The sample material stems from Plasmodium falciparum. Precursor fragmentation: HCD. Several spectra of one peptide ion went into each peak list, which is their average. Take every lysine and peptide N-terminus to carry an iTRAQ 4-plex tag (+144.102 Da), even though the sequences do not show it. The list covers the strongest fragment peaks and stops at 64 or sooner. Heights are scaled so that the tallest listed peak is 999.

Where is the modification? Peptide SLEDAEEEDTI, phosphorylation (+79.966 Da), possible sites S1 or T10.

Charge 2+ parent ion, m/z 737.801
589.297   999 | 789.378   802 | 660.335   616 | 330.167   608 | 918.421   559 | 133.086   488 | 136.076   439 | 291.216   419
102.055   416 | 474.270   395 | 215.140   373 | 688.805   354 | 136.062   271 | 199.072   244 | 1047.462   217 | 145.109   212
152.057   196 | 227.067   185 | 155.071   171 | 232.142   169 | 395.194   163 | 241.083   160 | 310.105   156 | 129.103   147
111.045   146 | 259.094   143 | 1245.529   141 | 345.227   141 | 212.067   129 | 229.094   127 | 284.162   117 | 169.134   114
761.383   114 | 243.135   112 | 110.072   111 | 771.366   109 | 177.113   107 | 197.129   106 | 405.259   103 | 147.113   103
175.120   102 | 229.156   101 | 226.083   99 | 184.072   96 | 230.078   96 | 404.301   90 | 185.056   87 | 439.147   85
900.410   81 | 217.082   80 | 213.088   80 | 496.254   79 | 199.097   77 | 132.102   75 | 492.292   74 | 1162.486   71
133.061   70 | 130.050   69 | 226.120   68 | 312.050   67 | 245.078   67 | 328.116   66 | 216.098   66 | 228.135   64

The site turns out to be T10: SLEDAEEEDT[+79.9663]I. A fit to b4 at 589.297, b5 at 660.335 and b6 at 789.378 is obtained with T10 and not with S1.

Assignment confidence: 99%
Identified fragments: immonium E at 102.055, y1 at 132.102, cleaved tag at 145.109, y2-H3PO4 at 215.140, int ED-CO at 217.082, int ED-H2O at 227.067, b1 at 232.142, int EE-H2O at 241.083, int LE at 243.135, int ED at 245.078, int EE at 259.094, y3-H3PO4 at 330.167, b2 at 345.227, b3 at 474.270, b4 at 589.297, b5 at 660.335, a6 at 761.383, b6-H2O at 771.366, b6 at 789.378, b7-H2O at 900.410, b7 at 918.421, b8 at 1047.462, b9 at 1162.486, b10-H3PO4 at 1245.529